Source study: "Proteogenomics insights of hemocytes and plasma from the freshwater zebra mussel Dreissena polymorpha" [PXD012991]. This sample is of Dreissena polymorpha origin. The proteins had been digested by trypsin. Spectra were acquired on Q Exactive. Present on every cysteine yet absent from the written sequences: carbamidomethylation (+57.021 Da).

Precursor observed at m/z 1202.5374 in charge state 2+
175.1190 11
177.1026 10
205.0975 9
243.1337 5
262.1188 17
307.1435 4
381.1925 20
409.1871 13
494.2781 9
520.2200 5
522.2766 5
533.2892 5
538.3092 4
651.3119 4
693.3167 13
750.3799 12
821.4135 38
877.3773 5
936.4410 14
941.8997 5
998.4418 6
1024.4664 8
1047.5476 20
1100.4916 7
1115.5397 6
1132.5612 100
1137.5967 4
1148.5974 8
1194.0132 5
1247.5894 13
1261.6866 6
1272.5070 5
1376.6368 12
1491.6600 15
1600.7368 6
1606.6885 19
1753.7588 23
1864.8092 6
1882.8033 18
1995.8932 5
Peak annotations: 175.1190 is y1 +R, 533.2892 is y4 +NLM, 693.3167 is y5 +C, 821.4135 is y6 +K, 936.4410 is y7 +D, 1132.5612 is y9 +PV, 1247.5894 is y10 +D, 1376.6368 is y11 +E, 1491.6600 is y12 +D, 1606.6885 is y13 +D, 1753.7588 is y14 +F, 877.3773 is y14 2+, 1882.8033 is y15 +E, 941.8997 is y15 2+, 1995.8932 is y16 +I, 998.4418 is y16 2+, 1100.4916 is y18 2+ +GF, 205.0975 is b2 +GF, 262.1188 is b3 +G, 409.1871 is b4 +F, 522.2766 is b5 +I, 651.3119 is b6 +E, 1272.5070 is b11, 1115.5397 is y9-NH3, 177.1026 is a2, 381.1925 is a4, 494.2781 is a5, 1194.0132 is parent-NH3 2+, 243.1337 is IE internal
Peptide candidates:
1. GFGFIEFDDEDPVDKCNLMR (firm, 99%)
PTMs: only the fixed ones
Monoisotopic mass: 2403.0511 Da
Mass error: +3.8 ppm
Bond coverage: 15 of 19
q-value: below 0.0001
Protein match: RRM domain-containing protein (DPMN_128758, A0A9D4H026)
Protein positions: 164-183
Protein's organism: Dreissena polymorpha